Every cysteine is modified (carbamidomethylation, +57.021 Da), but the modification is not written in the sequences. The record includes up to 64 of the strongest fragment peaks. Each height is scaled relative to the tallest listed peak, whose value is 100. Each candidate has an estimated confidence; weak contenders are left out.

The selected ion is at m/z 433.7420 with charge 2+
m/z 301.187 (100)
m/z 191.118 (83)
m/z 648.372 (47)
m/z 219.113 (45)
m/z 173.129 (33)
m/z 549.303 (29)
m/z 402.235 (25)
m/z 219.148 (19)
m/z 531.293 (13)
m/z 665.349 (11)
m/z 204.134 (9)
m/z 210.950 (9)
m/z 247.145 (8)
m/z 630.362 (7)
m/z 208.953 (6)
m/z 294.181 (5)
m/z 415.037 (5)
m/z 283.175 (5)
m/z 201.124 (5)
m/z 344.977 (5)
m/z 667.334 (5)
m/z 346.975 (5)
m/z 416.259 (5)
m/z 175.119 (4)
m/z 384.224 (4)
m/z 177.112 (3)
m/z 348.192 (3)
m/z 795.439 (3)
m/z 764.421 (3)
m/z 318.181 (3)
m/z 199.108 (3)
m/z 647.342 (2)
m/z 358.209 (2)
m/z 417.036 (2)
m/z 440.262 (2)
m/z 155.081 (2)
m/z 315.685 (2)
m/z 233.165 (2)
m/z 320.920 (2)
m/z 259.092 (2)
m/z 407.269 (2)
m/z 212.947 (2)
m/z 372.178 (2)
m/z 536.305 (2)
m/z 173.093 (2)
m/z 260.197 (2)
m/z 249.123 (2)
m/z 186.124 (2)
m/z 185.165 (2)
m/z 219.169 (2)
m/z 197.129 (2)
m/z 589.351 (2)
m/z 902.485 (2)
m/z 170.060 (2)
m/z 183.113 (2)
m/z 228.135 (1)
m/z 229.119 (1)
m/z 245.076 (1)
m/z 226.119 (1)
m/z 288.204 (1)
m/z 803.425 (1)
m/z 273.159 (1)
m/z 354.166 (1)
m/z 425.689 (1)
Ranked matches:
1. AFVFTPGK (prob. 0.99)
Modified residues: none | Elemental formula: C43H63N9O10 | Calculated monoisotopic mass: 865.4698 Da | Error: -0.4 ppm | Cleavages seen: 6 of 7 | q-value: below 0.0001 | Neutral mass: 865.469 Da | Residues the ladder does not order: G7-K8
Assigned peaks:
m/z 301.187 (100) (y3+)
m/z 191.118 (83) (a2+)
m/z 648.372 (47) (y6+)
m/z 219.113 (45) (b2+)
m/z 173.129 (33) (?)
m/z 549.303 (29) (y5+)
m/z 402.235 (25) (y4+)
m/z 219.148 (19) (int. FV-CO)
m/z 531.293 (13) (y5-H2O+)
m/z 665.349 (11) (?)
m/z 204.134 (9) (y2+)
m/z 210.950 (9) (?)
m/z 247.145 (8) (int. FV)
m/z 630.362 (7) (y6-H2O+)
m/z 208.953 (6) (?)
m/z 294.181 (5) (?)
m/z 415.037 (5) (?)
m/z 283.175 (5) (y3-H2O+)
m/z 201.124 (5) (?)
m/z 344.977 (5) (?)
m/z 667.334 (5) (?)
m/z 346.975 (5) (?)
m/z 416.259 (5) (?)
m/z 175.119 (4) (?)
m/z 384.224 (4) (y4-H2O+)
m/z 177.112 (3) (?)
m/z 348.192 (3) (int. VFT)
m/z 795.439 (3) (y7+)
m/z 764.421 (3) (?)
m/z 318.181 (3) (b3+)
m/z 199.108 (3) (int. TP)
m/z 647.342 (2) (?)
m/z 358.209 (2) (?)
m/z 417.036 (2) (?)
m/z 440.262 (2) (?)
m/z 155.081 (2) (int. PG)
m/z 315.685 (2) (y6-H2O++)
m/z 233.165 (2) (?)
m/z 320.920 (2) (?)
m/z 259.092 (2) (?)
m/z 407.269 (2) (?)
m/z 212.947 (2) (?)
m/z 372.178 (2) (?)
m/z 536.305 (2) (?)
m/z 173.093 (2) (?)
m/z 260.197 (2) (?)
m/z 249.123 (2) (int. FT)
m/z 186.124 (2) (y2-H2O+)
m/z 185.165 (2) (?)
m/z 219.169 (2) (?)
m/z 197.129 (2) (?)
m/z 589.351 (2) (?)
m/z 902.485 (2) (?)
m/z 170.060 (2) (?)
m/z 183.113 (2) (?)
m/z 228.135 (1) (?)
m/z 229.119 (1) (?)
m/z 245.076 (1) (?)
m/z 226.119 (1) (?)
m/z 288.204 (1) (?)
m/z 803.425 (1) (?)
m/z 273.159 (1) (?)
m/z 354.166 (1) (?)
m/z 425.689 (1) (?)

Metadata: Sample source (organism): Aquifex aeolicus. The protease here was trypsin. The mass spectrometer used was Q Exactive, with HCD as the fragmentation method.